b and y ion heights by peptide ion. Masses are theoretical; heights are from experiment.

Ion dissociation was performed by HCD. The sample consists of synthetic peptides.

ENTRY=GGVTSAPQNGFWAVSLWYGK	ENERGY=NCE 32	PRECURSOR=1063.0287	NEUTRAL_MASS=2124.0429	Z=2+
# m/z (Th) | Abund | annotation
147.113 | 1200 | y1
204.134 | 5601 | y2
214.119 | 2000 | b3
315.166 | 3401 | b4
367.198 | 9502 | y3
402.198 | 900 | b5
473.235 | 3000 | b6
553.277 | 8799 | y4
657.338 | 300 | y11++
666.361 | 2600 | y5
698.347 | 400 | b8
753.393 | 10000 | y6
812.390 | 300 | b9
826.915 | 4800 | y14++
852.461 | 3999 | y7
862.433 | 800 | y15++
869.411 | 300 | b10
923.499 | 5200 | y8
1109.578 | 4399 | y9
1256.646 | 1200 | y10
1313.668 | 2800 | y11
1427.711 | 3101 | y12
1555.769 | 800 | y13
1652.822 | 9102 | y14
1723.859 | 600 | y15
1810.891 | 500 | y16
1911.939 | 300 | y17

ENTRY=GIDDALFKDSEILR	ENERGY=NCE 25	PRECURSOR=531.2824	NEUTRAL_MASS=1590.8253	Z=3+
# m/z (Th) | Abund | annotation
171.113 | 800 | b2
286.140 | 200 | b3
401.287 | 100 | y3
430.745 | 200 | y7++
504.280 | 400 | y8++
560.822 | 500 | y9++
596.340 | 600 | y10++
617.362 | 200 | y5
653.854 | 900 | y11++
711.367 | 10000 | y12++
732.389 | 400 | y6
860.484 | 200 | y7
1007.552 | 200 | y8

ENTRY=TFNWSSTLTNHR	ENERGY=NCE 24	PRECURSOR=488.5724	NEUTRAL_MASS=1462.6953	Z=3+
# m/z (Th) | Abund | annotation
175.119 | 400 | y1
249.123 | 2300 | b2
264.138 | 200 | y4++
312.178 | 300 | y2
320.680 | 200 | y5++
363.166 | 500 | b3
371.204 | 200 | y6++
414.720 | 400 | y7++
426.221 | 500 | y3
458.236 | 1801 | y8++
527.268 | 1700 | y4
551.275 | 2700 | y9++
608.297 | 10000 | y10++
640.353 | 700 | y5
681.831 | 1700 | y11++
741.400 | 700 | y6
828.432 | 1000 | y7
915.464 | 2600 | y8

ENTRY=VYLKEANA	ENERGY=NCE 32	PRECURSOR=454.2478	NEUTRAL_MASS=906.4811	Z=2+
# m/z (Th) | Abund | annotation
204.098 | 900 | y2
263.139 | 5000 | b2
275.135 | 200 | y3
376.223 | 500 | b3
404.178 | 800 | y4
404.714 | 200 | y7++
504.318 | 200 | b4
532.273 | 4199 | y5
633.361 | 600 | b5
645.357 | 10000 | y6
704.398 | 1200 | b6
808.420 | 3799 | y7
818.441 | 500 | b7

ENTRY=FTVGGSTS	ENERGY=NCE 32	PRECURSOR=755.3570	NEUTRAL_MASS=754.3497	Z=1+
# m/z (Th) | Abund | annotation
207.098 | 5527 | y2
249.123 | 10000 | b2
294.130 | 1184 | y3
348.192 | 526 | b3
405.213 | 2764 | b4
408.173 | 3552 | y5
462.235 | 1448 | b5
507.241 | 6187 | y6
549.267 | 1184 | b6
608.289 | 921 | y7
650.314 | 789 | b7

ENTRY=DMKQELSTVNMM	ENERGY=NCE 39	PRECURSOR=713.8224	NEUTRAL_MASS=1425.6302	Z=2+
# m/z (Th) | Abund | annotation
150.058 | 8599 | y1
247.075 | 1801 | b2
281.099 | 10000 | y2
373.181 | 1500 | b6++
375.170 | 1801 | b3
395.142 | 1200 | y3
503.228 | 5298 | b4
632.271 | 8799 | b5
745.355 | 5801 | b6
832.387 | 1200 | b7
933.435 | 2500 | b8
1032.503 | 600 | b9
1146.546 | 700 | b10

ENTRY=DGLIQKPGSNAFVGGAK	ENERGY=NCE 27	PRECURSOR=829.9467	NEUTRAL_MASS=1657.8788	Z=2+
# m/z (Th) | Abund | annotation
147.113 | 500 | y1
218.150 | 100 | y2
275.171 | 200 | y3
286.140 | 3701 | b3
332.193 | 900 | y4
399.224 | 1600 | b4
431.261 | 400 | y5
502.762 | 200 | y11++
527.282 | 900 | b5
541.285 | 100 | b11++
566.809 | 800 | y12++
578.330 | 100 | y6
630.838 | 400 | y13++
687.380 | 800 | y14++
743.922 | 100 | y15++
772.433 | 2000 | y16++
907.463 | 400 | y10
1004.516 | 10000 | y11
1132.611 | 1899 | y12
1228.632 | 100 | b12
1260.670 | 1000 | y13

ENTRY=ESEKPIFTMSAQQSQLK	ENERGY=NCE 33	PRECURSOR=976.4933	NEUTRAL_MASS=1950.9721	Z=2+
# m/z (Th) | Abund | annotation
147.113 | 741 | y1
217.082 | 1111 | b2
260.197 | 1357 | y2
346.124 | 1605 | b3
388.255 | 741 | y3
474.219 | 617 | b4
475.287 | 2346 | y4
571.272 | 864 | b5
603.346 | 1357 | y5
684.356 | 1111 | b6
731.405 | 1235 | y6
739.353 | 247 | b13++
739.887 | 617 | y13++
802.442 | 1605 | y7
803.935 | 1605 | y14++
831.425 | 617 | b7
889.474 | 3333 | y8
932.472 | 247 | b8
1020.514 | 2593 | y9
1063.513 | 247 | b9
1121.562 | 3704 | y10
1221.582 | 494 | b11
1268.630 | 4443 | y11
1349.641 | 247 | b12
1381.714 | 988 | y12
1478.767 | 10000 | y13

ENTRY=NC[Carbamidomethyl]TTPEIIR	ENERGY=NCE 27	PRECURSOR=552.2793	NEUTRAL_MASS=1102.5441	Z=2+
# m/z (Th) | Abund | annotation
175.119 | 500 | y1
275.081 | 5098 | b2
288.203 | 700 | y2
314.195 | 1300 | y5++
364.719 | 300 | y6++
376.129 | 500 | b3
401.287 | 400 | y3
477.176 | 200 | b4
495.258 | 1000 | y8++
530.330 | 300 | y4
627.382 | 9199 | y5
728.430 | 4600 | y6
829.478 | 10000 | y7
989.508 | 200 | y8

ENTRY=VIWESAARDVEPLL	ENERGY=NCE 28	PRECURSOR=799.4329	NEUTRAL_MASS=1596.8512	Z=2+
# m/z (Th) | Abund | annotation
213.160 | 1200 | b2
245.186 | 1200 | y2
342.239 | 7998 | y3
399.239 | 600 | b3
471.281 | 400 | y4
514.762 | 200 | b9++
528.282 | 600 | b4
564.296 | 400 | b10++
628.817 | 800 | b11++
677.344 | 1200 | b12++
686.351 | 200 | b6
693.357 | 400 | y12++
841.478 | 400 | y7
912.515 | 600 | y8
913.489 | 600 | b8
983.552 | 600 | y9
1028.516 | 600 | b9
1070.584 | 1600 | y10
1127.584 | 1600 | b10
1199.627 | 1000 | y11
1256.627 | 10000 | b11
1385.706 | 1200 | y12
1466.764 | 200 | b13

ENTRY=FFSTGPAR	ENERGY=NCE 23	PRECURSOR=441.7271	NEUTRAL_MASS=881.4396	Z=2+
# m/z (Th) | Abund | annotation
295.144 | 3201 | b2
343.209 | 300 | y3
368.193 | 300 | y7++
382.176 | 500 | b3
400.230 | 1100 | y4
501.278 | 1300 | y5
588.310 | 10000 | y6
735.378 | 1100 | y7